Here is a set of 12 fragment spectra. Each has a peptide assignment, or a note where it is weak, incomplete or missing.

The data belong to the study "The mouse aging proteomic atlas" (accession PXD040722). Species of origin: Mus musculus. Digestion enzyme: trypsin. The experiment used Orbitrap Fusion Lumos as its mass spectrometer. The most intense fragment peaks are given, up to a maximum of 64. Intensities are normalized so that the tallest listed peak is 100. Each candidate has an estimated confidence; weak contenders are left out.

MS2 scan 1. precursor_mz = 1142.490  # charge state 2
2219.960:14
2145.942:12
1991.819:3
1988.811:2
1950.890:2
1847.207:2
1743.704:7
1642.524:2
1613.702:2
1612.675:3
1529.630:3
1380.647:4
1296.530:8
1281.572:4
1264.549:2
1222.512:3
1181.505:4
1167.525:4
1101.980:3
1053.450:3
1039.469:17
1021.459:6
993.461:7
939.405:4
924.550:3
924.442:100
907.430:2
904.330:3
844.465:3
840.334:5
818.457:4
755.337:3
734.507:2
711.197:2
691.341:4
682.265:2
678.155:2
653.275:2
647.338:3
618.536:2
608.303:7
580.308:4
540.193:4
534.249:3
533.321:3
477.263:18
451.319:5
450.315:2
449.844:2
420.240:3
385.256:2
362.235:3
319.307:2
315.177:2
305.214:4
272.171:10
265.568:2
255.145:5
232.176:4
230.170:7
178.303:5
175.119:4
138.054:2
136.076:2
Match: [+304.2071]-GDMM[+15.9949]C[+45.9877]VNQN[+0.9840]GGYLC[+45.9877]IPR (good)
Measured neutral mass: 2282.965 Da
Assigned peaks: 175.119: y(1); 272.171: y(2); 385.256: y(3); 534.249: y(4); 647.338: y(5); 924.442: y(8); 1039.469: y(9); 1167.525: y(10); 1281.572: y(11); 1380.647: y(12); 1529.630: y(13); 362.235: b(1); 477.263: b(2); 608.303: b(3); 755.337: b(4); 904.330: b(5); 255.145: y(2)-NH3; 1264.549: y(11)-NH3; 1612.675: y(14)-CH4SO; 1743.704: y(15)-CH4SO; 691.341: b(4)-CH4SO; 840.334: b(5)-CH4SO; 939.405: b(6)-CH4SO; 1053.450: b(7)-CH4SO; 1181.505: b(8)-CH4SO; 1296.530: b(9)-CH4SO; 580.308: a(3); 136.076: immonium Y; 305.214: cleaved tag

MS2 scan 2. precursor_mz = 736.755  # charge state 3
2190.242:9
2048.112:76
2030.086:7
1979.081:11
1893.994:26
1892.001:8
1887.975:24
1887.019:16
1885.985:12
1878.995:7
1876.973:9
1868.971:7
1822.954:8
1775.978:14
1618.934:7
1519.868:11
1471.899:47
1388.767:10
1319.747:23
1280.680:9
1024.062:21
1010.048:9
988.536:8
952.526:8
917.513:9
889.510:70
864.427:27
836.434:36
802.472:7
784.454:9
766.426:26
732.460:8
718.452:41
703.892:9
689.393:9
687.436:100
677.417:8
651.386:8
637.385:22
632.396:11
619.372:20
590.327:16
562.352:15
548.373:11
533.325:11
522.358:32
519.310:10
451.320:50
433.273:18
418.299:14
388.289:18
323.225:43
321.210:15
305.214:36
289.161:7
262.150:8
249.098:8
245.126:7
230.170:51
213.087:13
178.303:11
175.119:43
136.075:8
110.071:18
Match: [TMTpro]-QLD[Dehydrated]EK[TMTpro]DSLVSQLSR (speculative) or [TMTpro]-QLDEK[TMTpro]D[Dehydrated]SLVSQLSR (speculative) or [TMTpro]-QLDE[Dehydrated]K[TMTpro]DSLVSQLSR (speculative)
Measured neutral mass: 2207.243 Da
Assigned peaks for the leading candidate: 175.119: y(1); 262.150: y(2); 590.327: y(5); 689.393: y(6); 802.472: y(7); 889.510: y(8); 1775.978: y(13); 433.273: b(1); 1319.747: b(6); 703.892: b(7) 2+; 1519.868: b(8); 1618.934: b(9); 917.513: b(11) 2+; 245.126: y(2)-NH3; 1388.767: b(7)-H2O; 305.214: cleaved tag

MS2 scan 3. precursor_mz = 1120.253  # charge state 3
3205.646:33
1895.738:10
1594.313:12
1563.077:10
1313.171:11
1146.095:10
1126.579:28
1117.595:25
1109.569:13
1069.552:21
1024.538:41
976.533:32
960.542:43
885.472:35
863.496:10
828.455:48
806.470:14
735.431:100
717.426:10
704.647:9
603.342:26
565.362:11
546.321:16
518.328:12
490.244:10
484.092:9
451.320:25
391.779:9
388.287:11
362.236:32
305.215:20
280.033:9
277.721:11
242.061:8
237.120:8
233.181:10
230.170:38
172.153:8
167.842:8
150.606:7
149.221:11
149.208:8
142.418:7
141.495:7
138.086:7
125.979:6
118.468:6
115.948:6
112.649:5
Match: [TMTpro]-GPSGPQGPSGP[Oxidation]P[Oxidation]GPK[TMTpro]GNSGEP[Oxidation]GAP[Oxidation]GNK[TMTpro] (speculative) or [TMTpro]-GPSGPQGPSGPP[Oxidation]GP[Oxidation]K[TMTpro]GNSGEP[Oxidation]GAP[Oxidation]GNK[TMTpro] (speculative) or [TMTpro]-GPSGPQGPSGP[Oxidation]P[Oxidation]GP[Oxidation]K[TMTpro]GNSGEPGAP[Oxidation]GNK[TMTpro] (speculative)
Measured neutral mass: 3357.737 Da
Assigned peaks for the leading candidate: 451.320: y(1); 565.362: y(2); 735.431: y(4); 806.470: y(5); 863.496: y(6); 976.533: y(7); 362.236: b(1); 546.321: b(3); 603.342: b(4); 828.455: b(6); 885.472: b(7); 1069.552: b(9); 1126.579: b(10); 518.328: a(3); 305.215: cleaved tag

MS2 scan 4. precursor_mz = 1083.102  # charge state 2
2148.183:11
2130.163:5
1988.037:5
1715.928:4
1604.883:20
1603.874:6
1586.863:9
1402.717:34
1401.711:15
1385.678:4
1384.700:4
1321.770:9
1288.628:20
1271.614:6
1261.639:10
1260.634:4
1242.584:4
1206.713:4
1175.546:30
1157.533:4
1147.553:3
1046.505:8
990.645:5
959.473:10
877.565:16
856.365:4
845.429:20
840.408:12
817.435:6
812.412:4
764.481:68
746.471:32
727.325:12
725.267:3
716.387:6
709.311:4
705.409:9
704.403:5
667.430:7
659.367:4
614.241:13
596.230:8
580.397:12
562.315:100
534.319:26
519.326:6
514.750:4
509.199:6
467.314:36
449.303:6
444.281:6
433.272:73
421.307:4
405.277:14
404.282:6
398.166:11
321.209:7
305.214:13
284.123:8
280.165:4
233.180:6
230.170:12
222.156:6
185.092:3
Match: unidentified
Measured neutral mass: 2164.189 Da

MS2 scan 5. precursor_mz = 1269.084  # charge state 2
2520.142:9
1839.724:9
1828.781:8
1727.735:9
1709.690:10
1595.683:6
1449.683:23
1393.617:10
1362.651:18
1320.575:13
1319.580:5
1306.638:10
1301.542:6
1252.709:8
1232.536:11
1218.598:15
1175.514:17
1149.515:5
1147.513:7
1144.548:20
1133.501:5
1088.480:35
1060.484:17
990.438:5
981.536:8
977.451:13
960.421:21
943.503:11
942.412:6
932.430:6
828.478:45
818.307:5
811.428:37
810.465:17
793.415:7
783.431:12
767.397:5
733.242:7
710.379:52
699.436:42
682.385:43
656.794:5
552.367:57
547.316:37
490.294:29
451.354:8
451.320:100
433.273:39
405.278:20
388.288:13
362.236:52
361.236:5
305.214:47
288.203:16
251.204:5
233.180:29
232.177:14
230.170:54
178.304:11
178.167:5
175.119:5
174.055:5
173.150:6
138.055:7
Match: [+304.2071]-GAGGYTC[+45.9877]QSGSGW[+31.9898]DEFTK[+304.2071] (tentative)
Measured neutral mass: 2536.153 Da
Assigned peaks: 451.320: y(1); 552.367: y(2); 699.436: y(3); 828.478: y(4); 943.503: y(5); 1218.598: y(7); 1362.651: y(9); 1449.683: y(10); 362.236: b(1); 433.273: b(2); 490.294: b(3); 547.316: b(4); 710.379: b(5); 811.428: b(6); 960.421: b(7); 1088.480: b(8); 1175.514: b(9); 1232.536: b(10); 1709.690: b(14); 810.465: y(4)-H2O; 1144.548: y(6)-NH3; 793.415: b(6)-H2O; 942.412: b(7)-H2O; 405.278: a(2); 682.385: a(5); 783.431: a(6); 932.430: a(7); 1060.484: a(8); 1147.513: a(9); 305.214: cleaved tag

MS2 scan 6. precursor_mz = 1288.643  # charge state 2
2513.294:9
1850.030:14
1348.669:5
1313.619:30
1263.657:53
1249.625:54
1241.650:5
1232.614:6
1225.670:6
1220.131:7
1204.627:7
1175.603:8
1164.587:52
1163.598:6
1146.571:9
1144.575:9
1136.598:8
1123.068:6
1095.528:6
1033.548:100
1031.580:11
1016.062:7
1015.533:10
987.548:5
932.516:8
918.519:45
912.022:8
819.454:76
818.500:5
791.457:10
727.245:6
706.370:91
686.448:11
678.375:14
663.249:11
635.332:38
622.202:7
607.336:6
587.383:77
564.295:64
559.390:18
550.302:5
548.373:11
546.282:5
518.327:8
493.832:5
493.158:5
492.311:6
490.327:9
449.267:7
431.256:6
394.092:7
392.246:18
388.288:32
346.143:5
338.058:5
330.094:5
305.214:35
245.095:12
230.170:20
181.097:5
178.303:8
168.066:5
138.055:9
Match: [+304.2071]-SGDAAIVDMVPGK[+304.2071]PM[+15.9949]C[+45.9877]VES (fair) or [+304.2071]-SGDAAIVDMVPGK[+304.2071]P[+15.9949]MC[+45.9877]VES (speculative)
Measured neutral mass: 2575.271 Da
Assigned peaks for the leading candidate: 727.245: y(6); 1313.619: y(9); 392.246: b(1); 449.267: b(2); 564.295: b(3); 635.332: b(4); 706.370: b(5); 819.454: b(6); 918.519: b(7); 1033.548: b(8); 1164.587: b(9); 1263.657: b(10); 1850.030: b(13); 663.249: y(6)-CH4SO; 1249.625: y(9)-CH4SO; 431.256: b(2)-H2O; 546.282: b(3)-H2O; 1015.533: b(8)-H2O; 1146.571: b(9)-H2O; 607.336: a(4); 678.375: a(5); 791.457: a(6); 1136.598: a(9); 245.095: int PM[+15.9949]; 346.143: int VDM; 394.092: int PM[+15.9949]C[+45.9877]; 490.327: int GK[+304.2071]; 493.158: int PM[+15.9949]C[+45.9877]V; 587.383: int PGK[+304.2071]; 622.202: int PM[+15.9949]C[+45.9877]VE; 686.448: int VPGK[+304.2071]; 305.214: cleaved tag

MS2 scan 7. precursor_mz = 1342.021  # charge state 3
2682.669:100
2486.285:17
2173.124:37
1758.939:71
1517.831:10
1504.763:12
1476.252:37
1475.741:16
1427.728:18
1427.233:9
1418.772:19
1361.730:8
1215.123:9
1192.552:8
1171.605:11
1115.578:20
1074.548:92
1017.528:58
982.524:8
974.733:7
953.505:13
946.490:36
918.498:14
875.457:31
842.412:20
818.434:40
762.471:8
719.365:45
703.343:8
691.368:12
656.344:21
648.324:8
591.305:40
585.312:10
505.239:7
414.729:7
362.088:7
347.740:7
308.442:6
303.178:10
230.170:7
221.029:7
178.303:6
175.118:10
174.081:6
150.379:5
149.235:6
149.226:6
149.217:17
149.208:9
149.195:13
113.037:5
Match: no reliable match
Measured neutral mass: 4023.041 Da

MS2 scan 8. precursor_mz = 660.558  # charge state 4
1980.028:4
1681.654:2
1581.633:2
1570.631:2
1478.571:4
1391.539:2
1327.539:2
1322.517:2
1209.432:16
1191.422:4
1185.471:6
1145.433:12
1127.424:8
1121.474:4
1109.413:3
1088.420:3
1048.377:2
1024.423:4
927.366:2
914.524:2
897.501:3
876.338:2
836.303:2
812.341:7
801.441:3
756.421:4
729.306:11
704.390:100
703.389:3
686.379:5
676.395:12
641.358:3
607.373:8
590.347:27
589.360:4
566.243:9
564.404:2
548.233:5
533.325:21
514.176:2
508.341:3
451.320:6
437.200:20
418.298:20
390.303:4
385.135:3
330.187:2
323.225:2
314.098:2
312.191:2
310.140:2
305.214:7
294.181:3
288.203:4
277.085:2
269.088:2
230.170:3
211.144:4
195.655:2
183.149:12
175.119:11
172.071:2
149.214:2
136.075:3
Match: [TMTpro]-LDGNPLTQSSLPPDM[Oxidation]YEC[Methylthio]LR plus an aluminium ion in place of three protons (+23.958 Da), site not determined (tentative)
Measured neutral mass: 2638.203 Da
Assigned peaks: 175.119: y(1); 288.203: y(2); 437.200: y(3); 566.243: y(4); 729.306: y(5); 876.338: y(6); 1209.432: y(9); 1322.517: y(10); 418.298: b(1); 533.325: b(2); 590.347: b(3); 704.390: b(4); 801.441: b(5); 914.524: b(6); 548.233: y(4)-H2O; 812.341: y(6)-CH4SO; 1048.377: y(8)-CH4SO; 1145.433: y(9)-CH4SO; 1191.422: y(9)-H2O; 1391.539: y(11)-H2O; 1478.571: y(12)-H2O; 686.379: b(4)-H2O; 897.501: b(6)-NH3; 390.303: a(1); 676.395: a(4); 172.071: int GN; 183.149: int PL-CO; 211.144: int PL; 294.181: int PLT-H2O; 312.191: int PLT; 136.075: immonium Y; 305.214: cleaved tag

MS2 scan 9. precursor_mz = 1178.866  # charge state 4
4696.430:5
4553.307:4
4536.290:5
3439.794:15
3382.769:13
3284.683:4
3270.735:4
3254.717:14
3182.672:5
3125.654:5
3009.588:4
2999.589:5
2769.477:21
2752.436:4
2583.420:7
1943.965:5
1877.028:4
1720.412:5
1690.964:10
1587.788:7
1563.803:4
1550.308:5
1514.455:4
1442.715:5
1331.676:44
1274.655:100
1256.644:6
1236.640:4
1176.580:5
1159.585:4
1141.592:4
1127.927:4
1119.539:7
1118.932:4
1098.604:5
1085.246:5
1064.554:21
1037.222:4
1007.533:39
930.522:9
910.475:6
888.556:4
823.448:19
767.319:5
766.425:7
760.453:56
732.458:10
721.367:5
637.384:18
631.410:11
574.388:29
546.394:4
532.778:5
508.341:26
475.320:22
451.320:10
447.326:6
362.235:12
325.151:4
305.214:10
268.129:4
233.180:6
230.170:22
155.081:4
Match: none found
Measured neutral mass: 4711.435 Da

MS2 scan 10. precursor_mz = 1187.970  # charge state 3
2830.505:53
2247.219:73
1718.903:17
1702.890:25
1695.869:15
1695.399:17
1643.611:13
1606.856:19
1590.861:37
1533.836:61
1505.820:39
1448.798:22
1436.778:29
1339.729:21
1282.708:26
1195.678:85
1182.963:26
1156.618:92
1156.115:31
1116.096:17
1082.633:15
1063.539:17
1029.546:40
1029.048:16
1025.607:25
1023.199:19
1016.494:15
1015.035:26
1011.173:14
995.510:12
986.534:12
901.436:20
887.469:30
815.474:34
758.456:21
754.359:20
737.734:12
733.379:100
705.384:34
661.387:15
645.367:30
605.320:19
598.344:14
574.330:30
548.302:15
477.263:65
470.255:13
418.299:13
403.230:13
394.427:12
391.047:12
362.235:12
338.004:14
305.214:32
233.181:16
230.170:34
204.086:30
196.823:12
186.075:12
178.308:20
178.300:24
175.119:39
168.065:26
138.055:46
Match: [TMTpro]-GDAGQPGEK[TMTpro]GPP[Oxidation]GAQGPPGSP[Oxidation]GPLGIAGLTGAR (fair)
Measured neutral mass: 3560.888 Da
Assigned peaks: 175.119: y(1); 574.330: y(6); 645.367: y(7); 758.456: y(8); 815.474: y(9); 1025.607: y(11); 1082.633: y(12); 1195.678: y(13); 598.344: y(13) 2+; 1282.708: y(14); 1339.729: y(15); 1436.778: y(16); 1533.836: y(17); 1590.861: y(18); 1718.903: y(19); 1029.048: y(23) 2+; 362.235: b(1); 477.263: b(2); 548.302: b(3); 605.320: b(4); 733.379: b(5); 1016.494: b(8); 1448.798: b(9); 1505.820: b(10); 986.534: b(15) 2+; 1015.035: b(16) 2+; 705.384: a(5); 305.214: cleaved tag; 1029.546: y(23) 2+ 13C

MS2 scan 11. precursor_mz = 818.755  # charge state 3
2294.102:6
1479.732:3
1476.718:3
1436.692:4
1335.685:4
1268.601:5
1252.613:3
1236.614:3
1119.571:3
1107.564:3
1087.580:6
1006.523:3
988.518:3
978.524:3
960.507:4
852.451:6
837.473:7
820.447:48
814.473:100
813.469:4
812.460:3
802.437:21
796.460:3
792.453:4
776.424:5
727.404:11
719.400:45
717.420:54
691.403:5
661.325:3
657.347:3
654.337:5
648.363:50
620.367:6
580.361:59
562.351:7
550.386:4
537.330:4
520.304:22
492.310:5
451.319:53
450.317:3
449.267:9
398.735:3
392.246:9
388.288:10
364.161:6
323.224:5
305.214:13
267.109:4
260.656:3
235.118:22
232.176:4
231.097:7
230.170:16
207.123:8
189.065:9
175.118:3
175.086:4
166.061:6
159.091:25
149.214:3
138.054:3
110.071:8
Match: no peptide assigned
Measured neutral mass: 2453.243 Da

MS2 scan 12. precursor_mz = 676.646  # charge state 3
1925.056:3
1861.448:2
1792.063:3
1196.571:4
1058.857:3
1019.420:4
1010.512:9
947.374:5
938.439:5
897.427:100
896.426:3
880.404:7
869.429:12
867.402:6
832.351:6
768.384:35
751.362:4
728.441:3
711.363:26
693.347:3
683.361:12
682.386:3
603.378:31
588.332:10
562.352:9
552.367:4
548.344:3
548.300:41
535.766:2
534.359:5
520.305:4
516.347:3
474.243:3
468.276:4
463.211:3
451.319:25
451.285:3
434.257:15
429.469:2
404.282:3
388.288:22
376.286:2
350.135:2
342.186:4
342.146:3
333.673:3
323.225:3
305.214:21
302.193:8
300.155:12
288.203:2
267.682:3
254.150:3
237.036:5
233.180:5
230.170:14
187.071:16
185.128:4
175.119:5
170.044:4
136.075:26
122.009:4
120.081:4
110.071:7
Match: [+304.2071]-ENYGELADC[+45.9877]C[+45.9877]T[-18.0106]K[+304.2071] (tentative)
Measured neutral mass: 2026.916 Da
Assigned peaks: 451.319: y(1); 534.359: y(2); 267.682: y(2) 2+; 832.351: y(4); 947.374: y(5); 434.257: b(1); 548.300: b(2); 711.363: b(3); 768.384: b(4); 897.427: b(5); 1010.512: b(6); 1196.571: b(8); 516.347: y(2)-H2O; 693.347: b(3)-H2O; 751.362: b(4)-NH3; 880.404: b(5)-NH3; 520.305: a(2); 869.429: a(5); 185.128: int LA; 187.071: int GE; 300.155: int GEL; 350.135: int YGE; 136.075: immonium Y; 305.214: cleaved tag